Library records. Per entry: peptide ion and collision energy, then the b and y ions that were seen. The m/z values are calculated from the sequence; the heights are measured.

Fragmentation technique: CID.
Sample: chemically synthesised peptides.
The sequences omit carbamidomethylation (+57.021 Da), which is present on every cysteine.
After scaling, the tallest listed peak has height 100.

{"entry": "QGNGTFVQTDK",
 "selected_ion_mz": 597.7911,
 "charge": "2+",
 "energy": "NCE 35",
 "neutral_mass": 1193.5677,
 "ions": [[262.140, 10, "y2"], [363.187, 40, "y3"], [491.246, 90, "y4"], [590.314, 70, "y5"], [737.383, 100, "y6"], [838.430, 20, "y7"], [895.452, 30, "y8"], [1009.495, 10, "y9"], [1048.469, 10, "b10"]]}

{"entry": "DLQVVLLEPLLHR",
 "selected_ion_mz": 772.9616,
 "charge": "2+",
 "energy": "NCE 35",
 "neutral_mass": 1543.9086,
 "ions": [[229.118, 2, "b2"], [312.178, 6, "y2"], [357.177, 22, "b3"], [425.262, 8, "y3"], [439.266, 2, "y7++"], [456.245, 30, "b4"], [495.808, 1, "y8++"], [538.346, 9, "y4"], [545.343, 2, "y9++"], [555.314, 31, "b5"], [594.877, 7, "y10++"], [635.399, 96, "y5"], [658.906, 12, "y11++"], [668.398, 37, "b6"], [715.448, 6, "y12++"], [764.441, 41, "y6"], [781.482, 11, "b7"], [877.525, 86, "y7"], [910.524, 25, "b8"], [990.609, 100, "y8"], [1089.678, 54, "y9"], [1120.661, 2, "b10"], [1188.746, 13, "y10"], [1233.745, 3, "b11"], [1370.804, 6, "b12"]]}

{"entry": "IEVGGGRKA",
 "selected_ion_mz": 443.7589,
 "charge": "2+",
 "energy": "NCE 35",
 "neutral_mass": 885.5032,
 "ions": [[216.140, 3, "y4++"], [243.134, 57, "b2"], [244.651, 3, "y5++"], [273.161, 6, "y6++"], [322.696, 100, "y7++"], [342.202, 9, "b3"], [387.217, 19, "y8++"], [399.224, 8, "b4"], [431.272, 3, "y4"], [456.245, 3, "b5"], [488.294, 9, "y5"], [545.315, 51, "y6"], [644.384, 67, "y7"], [773.426, 3, "y8"]]}

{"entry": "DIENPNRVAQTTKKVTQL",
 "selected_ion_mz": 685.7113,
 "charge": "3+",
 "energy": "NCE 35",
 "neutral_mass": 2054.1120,
 "ions": [[229.118, 14, "b2"], [260.160, 3, "y2"], [358.161, 9, "b3"], [358.737, 3, "y6++"], [361.208, 2, "y3"], [409.261, 5, "y7++"], [420.204, 7, "b7++"], [459.785, 5, "y8++"], [460.277, 5, "y4"], [469.738, 8, "b8++"], [472.204, 9, "b4"], [505.257, 11, "b9++"], [523.814, 7, "y9++"], [559.332, 6, "y10++"], [569.257, 9, "b5"], [588.372, 10, "y5"], [608.867, 9, "y11++"], [619.810, 11, "b11++"], [670.334, 11, "b12++"], [716.466, 17, "y6"], [734.381, 5, "b13++"], [743.939, 2, "y13++"], [792.465, 100, "y14++"], [798.429, 18, "b14++"], [817.514, 11, "y7"], [839.401, 17, "b7"], [847.963, 28, "b15++"], [849.487, 74, "y15++"], [898.487, 30, "b16++"], [914.008, 78, "y16++"], [918.562, 15, "y8"], [938.469, 8, "b8"], [962.516, 11, "b17++"], [1009.506, 14, "b9"], [1046.620, 6, "y9"], [1117.658, 3, "y10"], [1137.565, 6, "b10"], [1238.612, 1, "b11"]]}

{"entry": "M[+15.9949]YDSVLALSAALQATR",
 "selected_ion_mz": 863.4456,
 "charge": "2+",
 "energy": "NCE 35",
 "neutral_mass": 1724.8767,
 "ions": [[276.167, 4, "y2"], [311.106, 4, "b2"], [347.204, 17, "y3"], [426.133, 9, "b3"], [475.262, 35, "y4"], [513.165, 4, "b4"], [588.346, 47, "y5"], [612.233, 9, "b5"], [650.883, 1, "y13++"], [659.383, 53, "y6"], [708.396, 3, "y14++"], [725.317, 19, "b6"], [730.421, 56, "y7"], [789.928, 2, "y15++"], [796.355, 26, "b7"], [817.453, 100, "y8"], [909.439, 41, "b8"], [930.537, 51, "y9"], [996.471, 24, "b9"], [1001.574, 48, "y10"], [1067.508, 10, "b10"], [1114.658, 42, "y11"], [1138.545, 29, "b11"], [1213.726, 6, "y12"], [1251.629, 22, "b12"], [1300.758, 5, "y13"], [1379.688, 14, "b13"], [1415.785, 5, "y14"], [1450.725, 8, "b14"], [1551.772, 9, "b15"], [1578.849, 1, "y15"]]}

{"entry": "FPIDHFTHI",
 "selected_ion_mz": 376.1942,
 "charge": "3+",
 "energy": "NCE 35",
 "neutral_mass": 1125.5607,
 "ions": [[132.102, 2, "y1"], [245.128, 5, "b2"], [269.161, 1, "y2"], [305.653, 7, "b5++"], [327.672, 40, "y5++"], [370.208, 19, "y3"], [385.185, 2, "y6++"], [441.727, 43, "y7++"], [473.239, 2, "b4"], [490.253, 100, "y8++"], [498.240, 15, "b8++"], [517.277, 5, "y4"], [610.298, 1, "b5"], [769.363, 2, "y6"]]}

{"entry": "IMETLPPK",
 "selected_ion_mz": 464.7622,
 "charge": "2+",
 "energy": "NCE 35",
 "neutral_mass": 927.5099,
 "ions": [[147.113, 7, "y1"], [227.655, 3, "y4++"], [244.166, 9, "y2"], [245.132, 24, "b2"], [341.218, 40, "y3"], [342.700, 8, "y6++"], [374.174, 6, "b3"], [408.220, 7, "y7++"], [454.302, 4, "y4"], [475.222, 4, "b4"], [555.350, 11, "y5"], [588.306, 18, "b5"], [684.393, 100, "y6"], [685.359, 43, "b6"], [782.412, 15, "b7"], [815.433, 15, "y7"]]}

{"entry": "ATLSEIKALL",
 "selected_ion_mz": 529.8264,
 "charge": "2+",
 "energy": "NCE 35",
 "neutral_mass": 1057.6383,
 "ions": [[173.092, 5, "b2"], [245.186, 7, "y2"], [286.176, 3, "b3"], [316.223, 4, "y3"], [372.219, 2, "b7++"], [373.208, 10, "b4"], [387.242, 1, "y7++"], [407.737, 12, "b8++"], [443.784, 30, "y8++"], [444.318, 37, "y4"], [464.279, 82, "b9++"], [494.308, 9, "y9++"], [502.251, 22, "b5"], [557.402, 43, "y5"], [615.335, 19, "b6"], [686.445, 28, "y6"], [743.430, 9, "b7"], [773.477, 48, "y7"], [814.467, 54, "b8"], [886.561, 27, "y8"], [927.551, 100, "b9"]]}

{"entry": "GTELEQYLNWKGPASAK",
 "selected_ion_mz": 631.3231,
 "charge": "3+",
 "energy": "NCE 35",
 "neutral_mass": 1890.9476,
 "ions": [[288.119, 5, "b3"], [329.698, 2, "y7++"], [401.203, 6, "b4"], [422.737, 10, "y8++"], [473.272, 1, "y5"], [479.759, 33, "y9++"], [530.246, 15, "b5"], [536.301, 14, "y10++"], [617.833, 28, "y11++"], [658.304, 5, "b6"], [681.862, 52, "y12++"], [710.349, 2, "b12++"], [746.383, 100, "y13++"], [758.875, 15, "b13++"], [794.394, 3, "b14++"], [802.925, 76, "y14++"], [821.368, 3, "b7"], [867.446, 53, "y15++"], [917.970, 3, "y16++"], [934.452, 10, "b8"], [1048.495, 2, "b9"]]}

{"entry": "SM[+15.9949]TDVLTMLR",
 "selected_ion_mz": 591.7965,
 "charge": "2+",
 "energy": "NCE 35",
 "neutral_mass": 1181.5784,
 "ions": [[175.119, 3, "y1"], [235.075, 25, "b2"], [288.203, 11, "y2"], [336.122, 9, "b3"], [419.243, 24, "y3"], [451.149, 12, "b4"], [520.291, 53, "y4"], [548.280, 7, "y9++"], [550.218, 23, "b5"], [633.375, 71, "y5"], [663.302, 20, "b6"], [732.444, 23, "y6"], [764.349, 10, "b7"], [847.471, 29, "y7"], [895.390, 6, "b8"], [948.518, 100, "y8"], [1008.474, 8, "b9"]]}

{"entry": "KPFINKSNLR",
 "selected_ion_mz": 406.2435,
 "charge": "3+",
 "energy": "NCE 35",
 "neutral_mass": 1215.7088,
 "ions": [[175.119, 5, "y1"], [226.155, 8, "b2"], [245.143, 6, "y4++"], [288.203, 3, "y2"], [300.679, 2, "b5++"], [309.190, 2, "y5++"], [364.726, 1, "b6++"], [366.212, 5, "y6++"], [373.223, 3, "b3"], [402.246, 3, "y3"], [408.242, 3, "b7++"], [422.754, 5, "y7++"], [486.307, 5, "b4"], [489.278, 22, "y4"], [496.288, 24, "y8++"], [521.806, 18, "b9++"], [544.814, 100, "y9++"], [600.350, 5, "b5"], [617.373, 3, "y5"], [728.445, 3, "b6"], [731.416, 3, "y6"], [844.500, 2, "y7"]]}

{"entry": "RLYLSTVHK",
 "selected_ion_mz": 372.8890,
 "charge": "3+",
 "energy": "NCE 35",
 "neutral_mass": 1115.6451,
 "ions": [[147.113, 5, "y1"], [242.648, 7, "y4++"], [270.192, 8, "b2"], [273.674, 2, "b4++"], [284.172, 7, "y2"], [286.164, 26, "y5++"], [317.190, 8, "b5++"], [342.706, 6, "y6++"], [383.240, 14, "y3"], [433.256, 100, "b3"], [484.288, 36, "y4"], [485.777, 18, "b8++"], [546.340, 45, "b4"], [571.320, 50, "y5"], [633.372, 6, "b5"], [684.404, 2, "y6"], [734.420, 2, "b6"], [833.488, 4, "b7"]]}